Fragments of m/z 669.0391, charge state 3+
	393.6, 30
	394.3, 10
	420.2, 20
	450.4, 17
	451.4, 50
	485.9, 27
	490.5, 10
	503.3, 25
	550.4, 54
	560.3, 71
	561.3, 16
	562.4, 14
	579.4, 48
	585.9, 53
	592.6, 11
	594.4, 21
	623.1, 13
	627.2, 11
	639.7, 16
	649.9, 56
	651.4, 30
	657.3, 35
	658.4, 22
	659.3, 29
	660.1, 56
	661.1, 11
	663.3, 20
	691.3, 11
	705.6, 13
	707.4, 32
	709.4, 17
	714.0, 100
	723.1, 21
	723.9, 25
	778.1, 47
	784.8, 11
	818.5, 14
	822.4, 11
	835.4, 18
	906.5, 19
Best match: [+304.2071]-DTHQIAEAQQQK[+304.2071]
Assignment confidence: 99%
Other contenders: none close
Mods: a TMTpro tag on the N-terminus and a TMTpro tag on K12; Elemental formula: C73[13C]14H143N21[15N]4O28; Calculated monoisotopic mass: 2004.0885 Da; Share of listed intensity explained: 56%; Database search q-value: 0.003; Species: Drosophila melanogaster
Fragment matches:
451.4: y1+
579.4: y2+
707.4: y3+
835.4: y4+
906.5: y5+
420.2: b1+
393.6: b4++
450.4: b5++
485.9: b6++
550.4: b7++
585.9: b8++
649.9: b9++
714.0: b10++
778.1: b11++
818.5: y4-NH3+
503.3: b2-H2O+
663.3: precursor-H2O+++

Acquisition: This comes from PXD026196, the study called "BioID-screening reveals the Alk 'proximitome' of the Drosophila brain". The sample originates from Drosophila melanogaster. Streptavidin pull-down of biotinylated proteins from larval brains, on-bead LysC/trypsin digestion, TMTpro labelling, high-pH reversed-phase fractionation; nanoLC C18 on Orbitrap Fusion Lumos, data-dependent SPS-MS3 reporter quantitation. Sample details: material: larval brain; extract: streptavidin pull-down of biotinylated proteins. The protease used was trypsin. The instrument was Orbitrap Fusion Lumos, and the fragmentation method was CID. Fragments were measured at unit resolution, so match them within 0.5 m/z.